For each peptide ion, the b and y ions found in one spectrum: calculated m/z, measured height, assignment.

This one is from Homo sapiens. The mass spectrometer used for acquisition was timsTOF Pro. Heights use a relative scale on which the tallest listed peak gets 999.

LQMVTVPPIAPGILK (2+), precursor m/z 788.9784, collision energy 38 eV
373.1904 529 b3
472.2588 599 b4
527.3552 681 y5
573.3065 53 b5
598.3923 317 y6
672.3749 500 b6
769.4277 353 b7
808.5291 264 y8
866.4805 300 b8
905.5818 999 y9
1004.6503 347 y10
1105.6980 188 y11
1204.7664 347 y12
1335.8069 540 y13

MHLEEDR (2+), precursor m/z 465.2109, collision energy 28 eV
269.1067 166 b2
382.1907 235 b3
419.1885 119 y3
511.2333 328 b4
548.2311 698 y4
661.3151 999 y5
755.3029 314 b6
798.3741 204 y6

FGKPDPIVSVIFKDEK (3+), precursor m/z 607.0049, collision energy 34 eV
333.1921 446 b3
378.2080 742 b7++
391.1823 509 y3
430.2449 611 b4
439.7527 534 y7++
483.2687 359 y8++
519.2773 999 y4
532.8030 417 y9++
545.2719 529 b5
637.8714 500 y11++
642.3246 553 b6
666.3457 402 y5
743.9112 340 y13++
755.4086 320 b7
779.4298 500 y6
854.4771 281 b8
878.4982 446 y7
941.5091 621 b9
965.5302 291 y8
1040.5775 160 b10
1064.5986 359 y9

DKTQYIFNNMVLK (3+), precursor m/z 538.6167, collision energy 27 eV
473.2354 749 b4
604.3487 919 y5
636.2988 999 b5
718.3916 699 y6
749.3828 989 b6
865.4600 659 y7
978.5441 629 y8

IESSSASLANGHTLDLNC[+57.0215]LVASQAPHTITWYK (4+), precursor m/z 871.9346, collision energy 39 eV
243.1339 999 b2
310.1761 860 y2
330.1660 716 b3
417.1980 611 b4
504.2300 389 b5
523.2769 511 y8++
558.7955 566 y9++
575.2672 411 b6
597.3031 289 y4
622.8248 466 y10++
666.3408 333 y11++
701.8593 533 y12++
710.3872 278 y5
742.3548 427 b15++
811.4349 166 y6
855.9183 699 b17++
887.9509 133 y15++
944.9724 366 y16++
948.4938 316 y7
992.4756 733 b19++
1045.5465 200 y8
1116.5836 344 y9
1154.5437 494 b12
1220.5923 333 b24++
1355.6740 239 y24++
1402.7114 294 y12

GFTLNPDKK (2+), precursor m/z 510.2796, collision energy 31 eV
275.2078 595 y2
306.1448 497 b3
390.2347 321 y3
487.2875 999 y4
601.3304 581 y5
714.4145 474 y6
815.4622 492 y7

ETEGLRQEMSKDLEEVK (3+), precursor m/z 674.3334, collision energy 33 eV
246.1812 421 y2
430.7398 449 y7++
474.2558 313 y8++
504.2664 337 y4
537.7479 582 b9++
604.2974 646 y10++
617.3505 144 y5
645.3113 554 b11++
668.3267 999 y11++
686.3468 361 b6
732.3774 429 y6
759.3669 297 b13++
802.9193 289 y13++
814.4053 409 b7
831.4300 365 y14++
860.4724 377 y7
888.4094 425 b15++
895.9513 618 y15++
943.4479 317 b8
946.4751 409 y16++
947.5044 357 y8
1074.4884 241 b9
1078.5449 229 y9
1161.5205 281 b10
1289.6155 397 b11

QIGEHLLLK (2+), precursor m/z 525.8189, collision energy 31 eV
260.1969 388 y2
486.3650 306 y4
565.2729 335 b5
623.4239 999 y5
678.3569 505 b6
752.4665 247 y6
791.4410 494 b7
809.4880 359 y7
922.5720 441 y8